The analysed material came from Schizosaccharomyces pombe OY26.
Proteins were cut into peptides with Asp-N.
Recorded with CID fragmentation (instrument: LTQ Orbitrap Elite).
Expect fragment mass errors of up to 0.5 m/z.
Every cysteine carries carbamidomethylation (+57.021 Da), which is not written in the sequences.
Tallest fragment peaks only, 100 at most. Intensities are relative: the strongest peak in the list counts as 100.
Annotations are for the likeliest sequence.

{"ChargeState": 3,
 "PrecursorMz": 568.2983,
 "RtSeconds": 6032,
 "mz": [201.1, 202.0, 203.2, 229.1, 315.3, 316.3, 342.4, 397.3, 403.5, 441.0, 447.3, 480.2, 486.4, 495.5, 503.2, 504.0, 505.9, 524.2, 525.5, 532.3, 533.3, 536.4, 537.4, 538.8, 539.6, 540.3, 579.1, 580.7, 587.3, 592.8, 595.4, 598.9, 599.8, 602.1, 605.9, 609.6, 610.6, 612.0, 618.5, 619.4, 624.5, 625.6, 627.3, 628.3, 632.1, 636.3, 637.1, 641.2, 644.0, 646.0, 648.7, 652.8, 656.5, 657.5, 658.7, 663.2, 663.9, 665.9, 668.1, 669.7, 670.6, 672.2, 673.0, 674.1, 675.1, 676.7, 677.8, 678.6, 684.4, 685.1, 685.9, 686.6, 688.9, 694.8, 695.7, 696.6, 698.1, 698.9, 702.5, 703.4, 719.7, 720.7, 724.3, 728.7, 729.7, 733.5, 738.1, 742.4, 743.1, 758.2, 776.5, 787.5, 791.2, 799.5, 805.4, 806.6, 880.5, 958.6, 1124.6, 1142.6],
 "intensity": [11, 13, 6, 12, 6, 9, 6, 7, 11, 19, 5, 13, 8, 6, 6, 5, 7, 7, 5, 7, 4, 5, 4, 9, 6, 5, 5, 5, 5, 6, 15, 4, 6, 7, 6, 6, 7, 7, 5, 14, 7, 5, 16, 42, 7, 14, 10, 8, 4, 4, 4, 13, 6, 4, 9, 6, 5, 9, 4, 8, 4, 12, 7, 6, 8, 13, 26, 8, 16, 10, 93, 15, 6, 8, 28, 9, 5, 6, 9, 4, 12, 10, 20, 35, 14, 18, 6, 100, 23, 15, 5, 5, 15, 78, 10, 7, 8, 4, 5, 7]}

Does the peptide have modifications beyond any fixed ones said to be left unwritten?
No modification to report.

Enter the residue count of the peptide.
15 residues long.

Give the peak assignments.
646.0 (y11++); 738.1 (y13++ +LA); 229.1 (b2+ +DI); 656.5 (b6+); 397.3 (b7++ +H); 880.5 (b8+ +S); 441.0 (b8++); 1124.6 (b10+ +PF); 636.3 (b11++ +F); 685.9 (b12++ +V); 742.4 (b13++ +L); 799.5 (b14++ +N); 202.0 (y2-H2O+); 480.2 (b9-H2O++); 627.3 (b11-H2O++); 733.5 (b13-H2O++); 201.1 (a2+); 628.3 (a6+ or b11-NH3++)

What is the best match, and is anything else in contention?
DILAKDHSPFFVLNS (0.99)